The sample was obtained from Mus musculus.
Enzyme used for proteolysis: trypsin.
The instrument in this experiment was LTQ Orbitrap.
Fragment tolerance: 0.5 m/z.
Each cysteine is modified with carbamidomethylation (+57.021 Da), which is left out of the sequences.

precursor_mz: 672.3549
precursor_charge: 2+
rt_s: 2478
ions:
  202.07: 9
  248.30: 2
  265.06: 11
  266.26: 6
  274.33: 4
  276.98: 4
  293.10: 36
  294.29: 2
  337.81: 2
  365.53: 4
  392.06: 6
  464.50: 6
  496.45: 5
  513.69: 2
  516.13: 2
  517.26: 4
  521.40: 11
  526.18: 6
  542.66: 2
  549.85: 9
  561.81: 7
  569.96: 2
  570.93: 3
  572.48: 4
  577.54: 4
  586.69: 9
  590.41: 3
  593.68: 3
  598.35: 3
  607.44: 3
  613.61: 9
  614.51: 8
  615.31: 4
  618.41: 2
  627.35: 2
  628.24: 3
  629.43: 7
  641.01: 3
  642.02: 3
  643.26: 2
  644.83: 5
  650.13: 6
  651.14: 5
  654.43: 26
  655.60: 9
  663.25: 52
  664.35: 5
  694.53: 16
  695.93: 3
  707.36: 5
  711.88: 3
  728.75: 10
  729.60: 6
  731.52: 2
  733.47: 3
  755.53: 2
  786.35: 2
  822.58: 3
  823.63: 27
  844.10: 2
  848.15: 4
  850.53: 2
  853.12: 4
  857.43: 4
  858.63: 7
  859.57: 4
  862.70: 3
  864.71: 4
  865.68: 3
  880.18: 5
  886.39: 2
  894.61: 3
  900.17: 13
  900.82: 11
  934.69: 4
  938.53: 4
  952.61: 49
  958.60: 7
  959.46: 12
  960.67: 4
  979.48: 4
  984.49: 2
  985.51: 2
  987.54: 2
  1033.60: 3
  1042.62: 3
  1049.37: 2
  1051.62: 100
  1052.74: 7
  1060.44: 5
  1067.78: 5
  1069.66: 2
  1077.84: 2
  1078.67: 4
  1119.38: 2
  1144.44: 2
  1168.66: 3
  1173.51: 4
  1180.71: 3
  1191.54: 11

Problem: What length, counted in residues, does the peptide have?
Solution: Its length is 11 residues.

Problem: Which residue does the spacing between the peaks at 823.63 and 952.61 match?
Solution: The gap amounts to 128.98; the matching residue is glutamate (E) at residue mass 129.04.

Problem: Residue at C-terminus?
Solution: Residue: lysine (K).

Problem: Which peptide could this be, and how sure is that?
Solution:
1. YEVEETEVVIK(+6.02), 99%

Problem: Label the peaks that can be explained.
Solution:
248.30: y2-H2O
265.06: a2
293.10: b2
464.50: y4
521.40: b4
663.25: prec-H2O²⁺
694.53: y6
733.47: b6-H2O
823.63: y7
934.69: y8-H2O
952.61: y8
979.48: b8
1033.60: y9-H2O
1051.62: y9
1052.74: y9 isotope
1078.67: b9
1180.71: y10
1191.54: b10

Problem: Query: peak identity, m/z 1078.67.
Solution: The peak at m/z 1078.67 belongs to b9, i.e. the first 9 residues (YEVEETEVV), charge 1+.